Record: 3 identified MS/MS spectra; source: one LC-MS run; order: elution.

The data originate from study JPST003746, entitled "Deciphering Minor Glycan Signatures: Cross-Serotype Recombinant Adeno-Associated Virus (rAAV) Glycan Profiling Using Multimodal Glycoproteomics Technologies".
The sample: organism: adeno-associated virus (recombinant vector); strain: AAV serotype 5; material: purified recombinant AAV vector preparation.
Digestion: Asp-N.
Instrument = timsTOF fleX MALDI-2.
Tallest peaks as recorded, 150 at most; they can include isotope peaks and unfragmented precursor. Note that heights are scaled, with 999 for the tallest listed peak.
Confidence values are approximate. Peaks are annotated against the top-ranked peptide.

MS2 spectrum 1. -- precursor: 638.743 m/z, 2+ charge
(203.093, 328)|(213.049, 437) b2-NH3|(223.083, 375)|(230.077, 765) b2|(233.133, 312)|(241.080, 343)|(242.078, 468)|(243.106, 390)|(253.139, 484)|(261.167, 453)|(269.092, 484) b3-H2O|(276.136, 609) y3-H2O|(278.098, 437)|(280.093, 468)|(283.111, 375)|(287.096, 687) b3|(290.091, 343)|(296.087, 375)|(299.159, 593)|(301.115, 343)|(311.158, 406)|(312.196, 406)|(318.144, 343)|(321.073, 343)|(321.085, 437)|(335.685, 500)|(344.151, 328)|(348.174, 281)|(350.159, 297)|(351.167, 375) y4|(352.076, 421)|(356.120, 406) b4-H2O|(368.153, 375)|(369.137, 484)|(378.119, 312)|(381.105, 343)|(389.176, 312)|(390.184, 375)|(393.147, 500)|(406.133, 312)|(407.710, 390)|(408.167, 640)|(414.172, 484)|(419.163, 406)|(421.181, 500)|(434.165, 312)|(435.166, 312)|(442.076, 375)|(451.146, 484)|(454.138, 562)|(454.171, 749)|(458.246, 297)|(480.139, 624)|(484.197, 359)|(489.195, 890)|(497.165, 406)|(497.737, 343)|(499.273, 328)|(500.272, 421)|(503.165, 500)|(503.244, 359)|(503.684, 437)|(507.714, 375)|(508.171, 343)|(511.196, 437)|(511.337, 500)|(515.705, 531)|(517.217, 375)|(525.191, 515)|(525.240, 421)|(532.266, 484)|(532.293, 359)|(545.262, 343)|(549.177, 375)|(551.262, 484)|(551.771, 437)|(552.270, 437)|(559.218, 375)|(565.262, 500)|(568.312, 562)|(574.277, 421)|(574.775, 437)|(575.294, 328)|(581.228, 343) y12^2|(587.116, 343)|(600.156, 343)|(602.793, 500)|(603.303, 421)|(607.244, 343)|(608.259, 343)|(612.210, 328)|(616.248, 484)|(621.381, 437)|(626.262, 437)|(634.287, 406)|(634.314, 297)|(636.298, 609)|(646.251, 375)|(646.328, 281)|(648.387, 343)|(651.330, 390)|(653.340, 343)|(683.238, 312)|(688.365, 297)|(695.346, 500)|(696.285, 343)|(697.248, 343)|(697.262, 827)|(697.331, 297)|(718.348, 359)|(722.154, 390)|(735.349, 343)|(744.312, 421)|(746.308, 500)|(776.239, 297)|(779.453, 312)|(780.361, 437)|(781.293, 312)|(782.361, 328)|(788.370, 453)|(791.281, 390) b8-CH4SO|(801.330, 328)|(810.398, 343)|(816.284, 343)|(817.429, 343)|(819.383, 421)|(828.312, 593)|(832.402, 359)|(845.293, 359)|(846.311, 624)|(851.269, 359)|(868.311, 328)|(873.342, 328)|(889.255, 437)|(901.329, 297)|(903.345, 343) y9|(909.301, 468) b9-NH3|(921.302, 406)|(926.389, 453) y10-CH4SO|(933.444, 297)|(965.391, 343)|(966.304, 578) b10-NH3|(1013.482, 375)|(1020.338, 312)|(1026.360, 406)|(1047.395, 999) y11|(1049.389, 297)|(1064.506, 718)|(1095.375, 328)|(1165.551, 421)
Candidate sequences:
#1 DNGSGM[+15.9949]C[+45.9877]KAGFAG (highly likely, 85%)

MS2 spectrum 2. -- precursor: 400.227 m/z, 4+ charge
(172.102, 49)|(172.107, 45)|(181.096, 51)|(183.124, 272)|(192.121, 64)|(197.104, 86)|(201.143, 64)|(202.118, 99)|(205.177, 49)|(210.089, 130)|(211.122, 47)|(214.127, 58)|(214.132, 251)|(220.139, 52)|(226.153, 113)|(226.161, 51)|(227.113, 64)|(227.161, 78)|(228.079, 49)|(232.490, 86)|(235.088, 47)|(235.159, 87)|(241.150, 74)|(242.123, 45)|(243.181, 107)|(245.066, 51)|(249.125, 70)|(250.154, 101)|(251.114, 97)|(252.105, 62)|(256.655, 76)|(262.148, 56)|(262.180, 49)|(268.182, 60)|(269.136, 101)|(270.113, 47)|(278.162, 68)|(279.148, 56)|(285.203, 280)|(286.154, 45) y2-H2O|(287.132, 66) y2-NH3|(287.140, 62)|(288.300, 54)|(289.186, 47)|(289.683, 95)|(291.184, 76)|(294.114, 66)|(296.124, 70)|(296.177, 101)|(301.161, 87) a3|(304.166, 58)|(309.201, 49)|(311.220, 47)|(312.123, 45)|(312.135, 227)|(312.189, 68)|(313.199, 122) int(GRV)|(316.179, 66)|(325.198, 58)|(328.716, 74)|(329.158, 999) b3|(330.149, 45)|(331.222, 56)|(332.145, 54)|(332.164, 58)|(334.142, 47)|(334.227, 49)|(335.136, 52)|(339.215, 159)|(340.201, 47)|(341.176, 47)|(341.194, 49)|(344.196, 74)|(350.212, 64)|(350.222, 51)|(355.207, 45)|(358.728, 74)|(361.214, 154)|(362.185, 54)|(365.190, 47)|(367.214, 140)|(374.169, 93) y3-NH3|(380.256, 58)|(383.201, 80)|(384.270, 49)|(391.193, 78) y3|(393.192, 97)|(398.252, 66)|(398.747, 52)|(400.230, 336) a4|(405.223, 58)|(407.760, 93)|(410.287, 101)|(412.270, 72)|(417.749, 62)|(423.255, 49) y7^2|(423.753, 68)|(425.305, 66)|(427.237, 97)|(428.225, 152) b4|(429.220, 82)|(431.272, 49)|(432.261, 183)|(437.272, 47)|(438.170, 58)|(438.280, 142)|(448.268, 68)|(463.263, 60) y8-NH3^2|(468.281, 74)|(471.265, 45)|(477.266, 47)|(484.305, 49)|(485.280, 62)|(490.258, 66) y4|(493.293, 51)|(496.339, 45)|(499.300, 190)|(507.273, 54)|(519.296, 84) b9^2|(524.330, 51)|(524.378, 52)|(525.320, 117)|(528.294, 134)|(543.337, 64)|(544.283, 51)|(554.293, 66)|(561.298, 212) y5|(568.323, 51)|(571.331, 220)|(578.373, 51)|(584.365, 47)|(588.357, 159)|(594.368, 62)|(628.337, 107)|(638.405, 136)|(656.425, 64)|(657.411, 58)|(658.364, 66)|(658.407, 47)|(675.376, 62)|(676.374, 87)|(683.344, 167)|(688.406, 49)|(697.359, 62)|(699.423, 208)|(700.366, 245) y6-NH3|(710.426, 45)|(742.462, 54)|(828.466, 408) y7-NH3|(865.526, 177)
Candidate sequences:
#1 DGRVVEPKRAVSRE (highly likely, 90%)
PTMs: none; Explained intensity: 22%

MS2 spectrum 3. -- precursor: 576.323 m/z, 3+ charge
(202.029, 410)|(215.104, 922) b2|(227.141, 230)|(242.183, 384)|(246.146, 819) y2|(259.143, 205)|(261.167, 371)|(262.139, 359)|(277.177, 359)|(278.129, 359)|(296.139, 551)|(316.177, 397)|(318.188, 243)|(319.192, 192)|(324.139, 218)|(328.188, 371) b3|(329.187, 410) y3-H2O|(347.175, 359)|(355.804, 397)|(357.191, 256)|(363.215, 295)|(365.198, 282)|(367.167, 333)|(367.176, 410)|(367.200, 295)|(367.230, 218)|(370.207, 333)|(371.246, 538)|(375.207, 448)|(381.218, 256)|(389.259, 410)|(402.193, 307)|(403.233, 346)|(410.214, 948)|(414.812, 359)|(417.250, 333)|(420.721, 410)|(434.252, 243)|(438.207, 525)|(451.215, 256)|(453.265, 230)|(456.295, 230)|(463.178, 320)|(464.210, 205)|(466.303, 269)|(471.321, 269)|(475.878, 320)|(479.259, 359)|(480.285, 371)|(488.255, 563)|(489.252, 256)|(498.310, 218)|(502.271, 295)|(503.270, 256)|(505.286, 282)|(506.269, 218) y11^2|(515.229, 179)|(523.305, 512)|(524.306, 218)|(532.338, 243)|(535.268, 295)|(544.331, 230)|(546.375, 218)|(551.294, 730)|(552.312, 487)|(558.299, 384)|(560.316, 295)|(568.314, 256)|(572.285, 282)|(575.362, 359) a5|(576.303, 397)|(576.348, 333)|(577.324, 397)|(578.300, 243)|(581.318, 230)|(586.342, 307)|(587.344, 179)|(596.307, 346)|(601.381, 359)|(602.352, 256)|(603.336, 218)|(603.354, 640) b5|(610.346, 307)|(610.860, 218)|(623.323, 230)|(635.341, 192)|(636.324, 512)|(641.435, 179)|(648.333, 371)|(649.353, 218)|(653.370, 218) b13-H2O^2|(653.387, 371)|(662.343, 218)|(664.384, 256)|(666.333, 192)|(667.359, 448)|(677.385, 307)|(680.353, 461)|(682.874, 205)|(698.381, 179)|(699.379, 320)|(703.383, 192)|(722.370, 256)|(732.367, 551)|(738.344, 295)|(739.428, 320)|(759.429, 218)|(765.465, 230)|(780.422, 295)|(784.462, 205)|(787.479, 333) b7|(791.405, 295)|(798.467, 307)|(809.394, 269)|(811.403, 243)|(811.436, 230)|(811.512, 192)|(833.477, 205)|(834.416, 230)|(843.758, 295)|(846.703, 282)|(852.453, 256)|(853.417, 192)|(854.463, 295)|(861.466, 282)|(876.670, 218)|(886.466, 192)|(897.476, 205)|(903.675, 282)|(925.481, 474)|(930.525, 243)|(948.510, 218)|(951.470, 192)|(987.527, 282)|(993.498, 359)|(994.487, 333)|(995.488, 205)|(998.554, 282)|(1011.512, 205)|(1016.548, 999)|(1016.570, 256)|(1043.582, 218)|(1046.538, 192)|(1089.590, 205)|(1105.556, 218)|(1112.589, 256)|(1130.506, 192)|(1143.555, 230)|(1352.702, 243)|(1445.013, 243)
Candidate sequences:
#1 DVLKFLAAGTHLGGTNL (highly likely, 90%)
PTMs: none; Explained intensity: 9%